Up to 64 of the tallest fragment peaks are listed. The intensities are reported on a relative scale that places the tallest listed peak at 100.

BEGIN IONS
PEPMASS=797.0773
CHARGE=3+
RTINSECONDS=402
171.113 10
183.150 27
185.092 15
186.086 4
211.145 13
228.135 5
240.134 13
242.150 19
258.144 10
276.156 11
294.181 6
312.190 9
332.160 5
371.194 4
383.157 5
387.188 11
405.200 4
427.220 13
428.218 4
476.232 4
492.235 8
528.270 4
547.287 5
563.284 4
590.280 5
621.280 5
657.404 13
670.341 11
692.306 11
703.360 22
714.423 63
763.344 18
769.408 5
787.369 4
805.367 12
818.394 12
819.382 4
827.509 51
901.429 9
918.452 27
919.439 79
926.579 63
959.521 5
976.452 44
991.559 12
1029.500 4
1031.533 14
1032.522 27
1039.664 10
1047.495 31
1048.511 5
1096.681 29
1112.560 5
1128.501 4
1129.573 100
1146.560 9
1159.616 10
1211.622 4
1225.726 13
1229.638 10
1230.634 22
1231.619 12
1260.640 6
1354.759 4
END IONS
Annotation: 1129.573 (y(10)); 919.439 (y(8)); 1032.522 (y(9)); 183.150 (int. PL-28); 918.452 (b(8)); 703.360 (y(6)); 1230.634 (y(11)); 242.150 (int. LQ); 185.092 (b(2)); 1031.533 (b(9)); 211.145 (int. PL); 427.220 (int. PLTN(deam)); 805.367 (b(7)); 818.394 (y(7)); 276.156 (y(2)); 387.188 (y(3)-18); 670.341 (b(12)-18(2+)); 258.144 (y(2)-18); 1159.616 (b(10)); 312.190 (int. TPL); 901.429 (b(8)-17); 294.181 (int. TPL-18); 1260.640 (b(11)); 1112.560 (y(10)-17); 590.280 (y(5)); 332.160 (b(3)); 228.135 (int. LN); 547.287 (b(5)); 1048.511 (b(19)-18(2+)); 787.369 (b(7)-18); 476.232 (y(4)); 405.200 (y(3)); 186.086 (int. NA)
Interpretation: SPFSKEEILQTPLTN(deam)LNAEEK
P(correct): 0.99
Molecular formula: C105H169N25O38
Calculated mass: 2388.2060 Da
Precursor error: +1.7 ppm
Intensity explained: 53%
Bond coverage: 16 of 20
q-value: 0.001
Protein match: Arginine--tRNA ligase (argS, A0ABD7CB66)
Organism: Helicobacter pylori
Observed mass: 2388.210 Da
Residues whose order the peaks leave open: S1-P2, S4-K5, E20-K21

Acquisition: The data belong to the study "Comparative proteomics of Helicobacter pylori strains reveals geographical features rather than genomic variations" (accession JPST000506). Conditions of this sample: organism: Helicobacter pylori. Digestion: trypsin.